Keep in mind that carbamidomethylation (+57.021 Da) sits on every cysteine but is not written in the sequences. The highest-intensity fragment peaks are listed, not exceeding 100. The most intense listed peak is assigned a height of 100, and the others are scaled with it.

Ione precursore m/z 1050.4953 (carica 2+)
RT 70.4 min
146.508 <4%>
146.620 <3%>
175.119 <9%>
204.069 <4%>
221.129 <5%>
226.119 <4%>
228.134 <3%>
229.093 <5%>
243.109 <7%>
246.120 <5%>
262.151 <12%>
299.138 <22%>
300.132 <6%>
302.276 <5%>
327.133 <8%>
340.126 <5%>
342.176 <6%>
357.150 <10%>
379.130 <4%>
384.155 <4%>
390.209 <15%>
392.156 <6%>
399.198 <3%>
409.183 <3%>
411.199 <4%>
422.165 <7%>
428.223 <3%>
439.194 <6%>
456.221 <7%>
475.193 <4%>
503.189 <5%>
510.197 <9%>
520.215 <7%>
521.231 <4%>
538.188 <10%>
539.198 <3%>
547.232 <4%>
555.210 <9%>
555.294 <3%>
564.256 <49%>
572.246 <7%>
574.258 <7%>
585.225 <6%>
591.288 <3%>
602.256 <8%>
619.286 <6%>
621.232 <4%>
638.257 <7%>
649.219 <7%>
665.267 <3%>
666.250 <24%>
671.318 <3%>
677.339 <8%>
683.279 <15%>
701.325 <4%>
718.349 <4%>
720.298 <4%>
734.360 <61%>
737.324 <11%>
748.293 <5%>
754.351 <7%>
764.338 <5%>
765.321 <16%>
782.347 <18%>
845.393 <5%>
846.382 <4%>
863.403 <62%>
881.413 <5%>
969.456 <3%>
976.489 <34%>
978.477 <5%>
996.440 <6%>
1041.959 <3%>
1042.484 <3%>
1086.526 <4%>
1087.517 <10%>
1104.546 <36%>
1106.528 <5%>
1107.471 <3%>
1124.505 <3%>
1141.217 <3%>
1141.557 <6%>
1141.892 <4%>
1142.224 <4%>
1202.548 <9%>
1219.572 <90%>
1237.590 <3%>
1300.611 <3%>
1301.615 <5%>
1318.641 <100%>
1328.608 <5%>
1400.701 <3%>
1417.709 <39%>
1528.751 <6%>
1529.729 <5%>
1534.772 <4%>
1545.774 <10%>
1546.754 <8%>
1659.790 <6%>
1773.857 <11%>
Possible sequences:
  YYGGNQVVDQIEGLCQSR[Methyl] 0.99
Elemental formula: C89H138N26O31S
Share of listed intensity explained: 71%
Backbone bonds with an ion: 12 of 17
Protein match: Serine hydroxymethyltransferase (SHMT2, D8LFD6)
Residues: 72-89
Measured neutral mass: 2098.976 Da
Order not fixed by the main ion series: G4-N5, C15-R18
Peak assignments: QV internal at 228.13; GGN internal at 229.09; NQ internal at 243.11; a2+ at 299.14; GNQ internal at 300.13; b2+ at 327.13; NQV internal at 342.18; GGNQ internal at 357.15; b3+ at 384.16; YGGN internal at 392.16; GNQV internal at 399.20; b5-NH3+ at 538.19; y4-NH3+ at 547.23; y4+ at 564.26; b6-H2O+ at 665.27; b6-NH3+ at 666.25; y5+ at 677.34; b6+ at 683.28; y6+ at 734.36; a7+ at 754.35; b7-H2O+ at 764.34; b7-NH3+ at 765.32; b7+ at 782.35; y7-H2O+ at 845.39; y7-NH3+ at 846.38; y7+ at 863.40; b8+ at 881.41; y8+ at 976.49; b9+ at 996.44; y9-H2O+ at 1086.53; y9-NH3+ at 1087.52; y9+ at 1104.55; b10-NH3+ at 1107.47; b10+ at 1124.51; y10-NH3+ at 1202.55; y10+ at 1219.57; b11+ at 1237.59; y11-NH3+ at 1301.62; y11+ at 1318.64; y12+ at 1417.71; y13-NH3+ at 1528.75; y13+ at 1545.77; y16+ at 1773.86

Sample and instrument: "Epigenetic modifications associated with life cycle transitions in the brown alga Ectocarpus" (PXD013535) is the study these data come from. The biological material was derived from Ectocarpus siliculosus. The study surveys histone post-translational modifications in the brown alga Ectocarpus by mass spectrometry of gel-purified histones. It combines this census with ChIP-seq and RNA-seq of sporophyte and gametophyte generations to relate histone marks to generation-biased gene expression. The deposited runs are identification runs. Histones acid-extracted from isolated nuclei, TCA-precipitated, separated on 14% SDS-PAGE; bands excised and digested with trypsin/LysC (or chymotrypsin, ArgC, elastase); nanoLC-MS/MS on Q Exactive HF-X or TripleTOF 6600, Mascot search. Sample details: strain: Ec32; material: histones from isolated nuclei; extract: acid-extracted histones, SDS-PAGE gel band, protease digest. Cleaved with trypsin. These are HCD spectra acquired on Q Exactive HF-X.